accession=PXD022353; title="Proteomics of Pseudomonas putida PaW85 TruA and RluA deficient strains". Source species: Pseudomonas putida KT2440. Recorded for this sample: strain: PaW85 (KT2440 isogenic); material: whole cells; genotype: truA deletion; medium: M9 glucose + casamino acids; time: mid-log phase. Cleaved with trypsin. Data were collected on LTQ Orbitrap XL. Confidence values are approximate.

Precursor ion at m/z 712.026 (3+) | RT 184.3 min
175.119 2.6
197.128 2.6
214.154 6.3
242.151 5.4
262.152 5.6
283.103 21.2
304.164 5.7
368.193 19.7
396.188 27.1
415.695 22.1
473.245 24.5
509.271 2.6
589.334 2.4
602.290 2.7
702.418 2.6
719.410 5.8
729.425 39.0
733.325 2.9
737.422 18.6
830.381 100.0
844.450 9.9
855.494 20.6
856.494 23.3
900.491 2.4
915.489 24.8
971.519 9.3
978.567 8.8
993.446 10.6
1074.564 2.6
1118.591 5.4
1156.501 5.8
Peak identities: 175.119 = y_1 | 262.152 = y_2 | 473.245 = y_4 | 602.290 = y_5 | 733.325 = y_6 | 830.381 = y_7 | 415.695 = y_7 2+ | 993.446 = y_8 | 1156.501 = y_9 | 242.151 = b_2 | 737.422 = b_7 | 978.567 = b_9 | 719.410 = b_7-H2O | 214.154 = a_2
Possible identities:
1. QLPPTLSLQYYPMEPNSR (near certain)
PTMs: none
Theoretical neutral mass: 2133.0565 Da
Order not fixed by the main ion series: Q1-L2, P3-S7, L8-Q9, P15-N16